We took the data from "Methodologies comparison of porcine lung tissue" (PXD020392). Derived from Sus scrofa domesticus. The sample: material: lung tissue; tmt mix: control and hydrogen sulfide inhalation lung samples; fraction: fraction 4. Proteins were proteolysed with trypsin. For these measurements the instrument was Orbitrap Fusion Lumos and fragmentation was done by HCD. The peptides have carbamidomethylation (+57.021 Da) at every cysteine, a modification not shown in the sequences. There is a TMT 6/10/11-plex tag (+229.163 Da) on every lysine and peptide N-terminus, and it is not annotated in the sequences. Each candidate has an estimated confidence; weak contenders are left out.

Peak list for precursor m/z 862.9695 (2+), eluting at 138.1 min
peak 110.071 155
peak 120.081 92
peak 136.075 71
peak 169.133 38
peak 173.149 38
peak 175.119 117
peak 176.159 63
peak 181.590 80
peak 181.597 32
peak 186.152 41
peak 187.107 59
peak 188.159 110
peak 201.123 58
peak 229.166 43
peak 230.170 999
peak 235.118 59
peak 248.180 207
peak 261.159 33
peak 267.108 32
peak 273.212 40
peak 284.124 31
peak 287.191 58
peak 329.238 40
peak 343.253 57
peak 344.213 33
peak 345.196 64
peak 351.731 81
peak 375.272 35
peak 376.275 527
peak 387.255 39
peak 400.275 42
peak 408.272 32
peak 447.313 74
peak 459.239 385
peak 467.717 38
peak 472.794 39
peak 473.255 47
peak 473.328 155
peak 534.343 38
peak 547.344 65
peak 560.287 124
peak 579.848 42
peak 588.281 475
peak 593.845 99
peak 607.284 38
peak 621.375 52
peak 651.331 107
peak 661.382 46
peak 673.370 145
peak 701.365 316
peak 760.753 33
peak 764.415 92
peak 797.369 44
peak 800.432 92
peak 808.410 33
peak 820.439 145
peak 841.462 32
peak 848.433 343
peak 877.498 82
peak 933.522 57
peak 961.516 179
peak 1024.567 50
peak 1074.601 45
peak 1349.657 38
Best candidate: GGDEIFLLCDK
Probability correct: 0.99
Chemical formula: C71[13C]8H127N15[15N]2O23S | Calculated monoisotopic mass: 1723.9221 Da | Cleavages seen: 9 of 10 | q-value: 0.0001 | Neutral mass: 1723.924 Da
Identified fragments: y1 at 376.275, y3 at 651.331, y4 at 764.415, y5 at 877.498, y6 at 1024.567, b1 at 287.191, b2 at 344.213, b3 at 459.239, b4 at 588.281, b5 at 701.365, b6 at 848.433, b7 at 961.516, b8 at 1074.601, b10 at 1349.657, a4 at 560.287, a5 at 673.370, a6 at 820.439, a7 at 933.522, IF internal at 261.159, immonium F at 120.081, cleaved tag at 230.170